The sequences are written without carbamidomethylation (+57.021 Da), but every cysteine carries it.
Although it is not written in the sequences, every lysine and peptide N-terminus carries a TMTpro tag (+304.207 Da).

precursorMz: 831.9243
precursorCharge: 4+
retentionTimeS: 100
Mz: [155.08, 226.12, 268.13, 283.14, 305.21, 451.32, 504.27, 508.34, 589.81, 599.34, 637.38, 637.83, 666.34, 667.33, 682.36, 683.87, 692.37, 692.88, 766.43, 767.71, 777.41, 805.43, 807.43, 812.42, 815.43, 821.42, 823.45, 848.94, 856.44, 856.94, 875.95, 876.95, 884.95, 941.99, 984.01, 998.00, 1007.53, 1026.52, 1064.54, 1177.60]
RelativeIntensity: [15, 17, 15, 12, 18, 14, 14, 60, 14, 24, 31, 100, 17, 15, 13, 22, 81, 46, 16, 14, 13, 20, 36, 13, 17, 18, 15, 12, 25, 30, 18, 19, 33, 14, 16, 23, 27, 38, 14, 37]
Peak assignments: none
Putative peptide: no peptide assigned

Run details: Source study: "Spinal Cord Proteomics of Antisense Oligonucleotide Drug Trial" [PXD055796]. Organism: Homo sapiens. Proteins were digested with trypsin. Setup: Orbitrap Astral, HCD.